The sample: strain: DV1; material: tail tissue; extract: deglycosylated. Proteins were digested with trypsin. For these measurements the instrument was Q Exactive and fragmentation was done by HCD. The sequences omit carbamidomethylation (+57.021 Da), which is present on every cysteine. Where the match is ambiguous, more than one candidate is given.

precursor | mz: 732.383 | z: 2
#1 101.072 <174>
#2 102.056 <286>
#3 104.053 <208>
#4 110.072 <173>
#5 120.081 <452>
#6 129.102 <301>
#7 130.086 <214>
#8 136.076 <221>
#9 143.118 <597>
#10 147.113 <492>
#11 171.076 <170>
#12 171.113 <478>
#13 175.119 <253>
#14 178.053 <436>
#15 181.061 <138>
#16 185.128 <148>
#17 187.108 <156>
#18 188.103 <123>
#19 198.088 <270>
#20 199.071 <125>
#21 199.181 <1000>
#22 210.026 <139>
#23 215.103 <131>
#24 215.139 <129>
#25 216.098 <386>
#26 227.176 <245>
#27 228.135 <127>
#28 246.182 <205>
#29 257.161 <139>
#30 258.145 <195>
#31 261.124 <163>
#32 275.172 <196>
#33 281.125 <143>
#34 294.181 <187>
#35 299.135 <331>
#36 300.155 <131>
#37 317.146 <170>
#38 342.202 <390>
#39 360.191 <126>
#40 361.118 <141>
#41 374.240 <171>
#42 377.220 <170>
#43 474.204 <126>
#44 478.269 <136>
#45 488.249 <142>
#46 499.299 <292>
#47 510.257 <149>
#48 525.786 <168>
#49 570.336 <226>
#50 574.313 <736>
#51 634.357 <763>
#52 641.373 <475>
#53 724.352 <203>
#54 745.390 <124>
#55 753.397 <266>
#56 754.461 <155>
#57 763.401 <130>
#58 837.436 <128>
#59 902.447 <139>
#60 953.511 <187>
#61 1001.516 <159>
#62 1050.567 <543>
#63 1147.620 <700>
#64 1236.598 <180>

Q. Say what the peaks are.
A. 147.113 y1 +K, 246.182 y2 +V, 377.220 y3 +M, 478.269 y4 +T, 753.397 y6 +FQ, 953.511 y8 +SL, 1050.567 y9 +P, 525.786 y9^2, 1147.620 y10 +P, 574.313 y10^2, 216.098 b2 +QS, 317.146 b3 +T, 129.102 y1-18, 130.086 y1-17, 360.191 y3-17, 198.088 b2-18, 199.071 b2-17, 299.135 b3-18, 101.072 a1, 188.103 a2, 104.053 imm(M), 120.081 imm(F)

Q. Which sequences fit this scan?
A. QSTPPSLFQTMVK 99%

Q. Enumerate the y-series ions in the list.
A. y1, y2, y3, y4, y6, y8, y9 and y10.